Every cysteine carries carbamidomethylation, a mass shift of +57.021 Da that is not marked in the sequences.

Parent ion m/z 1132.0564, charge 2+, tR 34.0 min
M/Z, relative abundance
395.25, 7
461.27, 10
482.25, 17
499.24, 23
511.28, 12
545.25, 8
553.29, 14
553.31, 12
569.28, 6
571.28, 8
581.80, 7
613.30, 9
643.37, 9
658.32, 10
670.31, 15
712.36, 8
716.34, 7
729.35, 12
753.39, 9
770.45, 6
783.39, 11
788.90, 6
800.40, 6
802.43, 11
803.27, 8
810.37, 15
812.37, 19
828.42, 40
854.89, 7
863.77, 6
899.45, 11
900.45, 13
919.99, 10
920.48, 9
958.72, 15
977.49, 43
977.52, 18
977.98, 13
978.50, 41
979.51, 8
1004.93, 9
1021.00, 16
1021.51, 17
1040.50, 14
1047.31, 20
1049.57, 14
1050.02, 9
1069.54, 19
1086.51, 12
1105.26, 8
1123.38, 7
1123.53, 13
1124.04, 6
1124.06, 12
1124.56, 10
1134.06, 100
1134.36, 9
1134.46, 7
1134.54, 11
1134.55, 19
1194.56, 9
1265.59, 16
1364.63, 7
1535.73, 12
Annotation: {"y5": 553.29, "y10": 1194.56, "y11": 1265.59, "y12": 1364.63, "b6": 545.25, "b7": 658.32, "b8": 729.35, "b9": 828.42, "b10": 899.45, "b12": 1069.54, "b18²⁺": 919.99, "b19²⁺": 977.49, "b20²⁺": 1021.00, "b21²⁺": 1049.57, "b8-NH3": 712.36, "a9": 800.40, "y7 or b9-H2O": 810.37, "p-NH3²⁺": 1124.04}
Potential peptides:
#1 AASGEELAVAVAERVQEKDSGF (99%)
Elemental formula: C96H155N27O36 | Bonds covered: 12 of 21 | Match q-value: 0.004 | Protein match: Retinaldehyde-binding protein 1 (RLBP1, P12271) | Residues: 74-95 | Taxon: Homo sapiens | Measured neutral mass: 2262.098 Da | Order not shown by the fragments: A1-E6, E13-E17

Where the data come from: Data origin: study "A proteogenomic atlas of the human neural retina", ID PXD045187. Sample origin: Homo sapiens. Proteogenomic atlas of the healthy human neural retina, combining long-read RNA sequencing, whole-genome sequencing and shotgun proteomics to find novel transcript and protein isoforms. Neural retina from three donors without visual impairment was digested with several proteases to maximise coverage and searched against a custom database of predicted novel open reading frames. Sample conditions: material: neural retina; clinical group: healthy (no visual impairment). Enzymatic digestion was performed using chymotrypsin. Acquired on timsTOF Pro 2. Fragment masses are of low resolution, good to about 0.5 m/z.